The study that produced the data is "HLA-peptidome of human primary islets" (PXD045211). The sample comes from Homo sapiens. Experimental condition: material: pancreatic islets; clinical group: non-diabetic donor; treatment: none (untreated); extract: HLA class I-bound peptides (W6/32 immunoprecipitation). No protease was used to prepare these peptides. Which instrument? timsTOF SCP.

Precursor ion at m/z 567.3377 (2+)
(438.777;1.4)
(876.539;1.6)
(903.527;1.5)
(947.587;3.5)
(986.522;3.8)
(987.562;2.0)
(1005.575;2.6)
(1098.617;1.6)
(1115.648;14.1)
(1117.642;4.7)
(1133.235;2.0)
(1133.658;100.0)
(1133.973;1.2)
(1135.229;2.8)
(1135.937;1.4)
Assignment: WATHKLLHK, probability 0.90
Formula: C54H84N16O11
Monoisotopic mass: 1132.6505 Da
Cleavages seen: 3 of 8
Protein: Methionine aminopeptidase 1 (METAP1, P53582)
Protein positions: 45-53
Ion assignments:
* 438.777 = y7 2+
* 876.539 = y7
* 947.587 = y8
* 987.562 = b8
* 1133.658 = precursor